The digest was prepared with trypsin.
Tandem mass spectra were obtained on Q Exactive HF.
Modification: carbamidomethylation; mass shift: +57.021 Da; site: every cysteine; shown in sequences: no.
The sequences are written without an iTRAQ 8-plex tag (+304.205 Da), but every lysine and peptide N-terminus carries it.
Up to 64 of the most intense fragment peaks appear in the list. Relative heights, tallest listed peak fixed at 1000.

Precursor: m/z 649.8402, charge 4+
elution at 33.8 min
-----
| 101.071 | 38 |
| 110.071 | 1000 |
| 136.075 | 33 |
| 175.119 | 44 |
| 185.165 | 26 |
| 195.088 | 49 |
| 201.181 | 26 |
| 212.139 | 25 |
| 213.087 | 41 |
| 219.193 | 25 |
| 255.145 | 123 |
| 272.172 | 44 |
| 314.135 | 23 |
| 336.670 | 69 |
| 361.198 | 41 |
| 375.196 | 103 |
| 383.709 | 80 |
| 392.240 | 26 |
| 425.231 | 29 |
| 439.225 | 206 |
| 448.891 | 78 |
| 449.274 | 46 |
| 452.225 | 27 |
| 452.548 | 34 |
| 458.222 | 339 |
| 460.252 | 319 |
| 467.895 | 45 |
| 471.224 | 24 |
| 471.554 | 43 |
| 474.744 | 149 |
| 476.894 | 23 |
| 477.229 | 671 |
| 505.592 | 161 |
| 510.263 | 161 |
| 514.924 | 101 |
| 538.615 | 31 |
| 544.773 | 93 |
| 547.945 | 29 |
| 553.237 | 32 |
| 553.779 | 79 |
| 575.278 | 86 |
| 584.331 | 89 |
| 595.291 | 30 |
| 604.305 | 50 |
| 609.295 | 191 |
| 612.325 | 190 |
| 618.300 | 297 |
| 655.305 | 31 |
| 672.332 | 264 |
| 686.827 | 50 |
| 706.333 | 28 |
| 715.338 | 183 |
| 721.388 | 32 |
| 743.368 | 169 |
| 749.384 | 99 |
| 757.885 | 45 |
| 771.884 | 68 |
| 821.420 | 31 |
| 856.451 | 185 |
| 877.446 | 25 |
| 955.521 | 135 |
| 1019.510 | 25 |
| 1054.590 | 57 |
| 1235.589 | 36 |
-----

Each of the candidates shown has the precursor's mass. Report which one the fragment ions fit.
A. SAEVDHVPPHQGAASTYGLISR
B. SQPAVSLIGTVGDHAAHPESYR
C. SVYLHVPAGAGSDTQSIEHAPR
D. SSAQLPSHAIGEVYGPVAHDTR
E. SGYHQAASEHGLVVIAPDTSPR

E (SGYHQAASEHGLVVIAPDTSPR). The b and y ions that match come to 3 for A, 2 for B, 3 for C, 2 for D and 31 for E.

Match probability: 99%
Fragment assignments:
175.119,y1
272.172,y2
460.252,y4
575.278,y5
672.332,y6
336.670,y6^2+
743.368,y7
856.451,y8
955.521,y9
1054.590,y10
584.331,y11^2+
392.240,b1
612.325,b3
749.384,b4
375.196,b4^2+
877.446,b5
439.225,b5^2+
474.744,b6^2+
1019.510,b7
510.263,b7^2+
553.779,b8^2+
1235.589,b9
618.300,b9^2+
686.827,b10^2+
458.222,b10^3+
715.338,b11^2+
477.229,b11^3+
771.884,b12^2+
514.924,b12^3+
821.420,b13^2+
547.945,b13^3+
255.145,y2-NH3
655.305,y6-NH3
544.773,b8-H2O^2+
609.295,b9-H2O^2+
706.333,b11-H2O^2+
721.388,a4
195.088,int. HG
213.087,int. PD
314.135,int. PDT
101.071,imm. Q
110.071,imm. H
136.075,imm. Y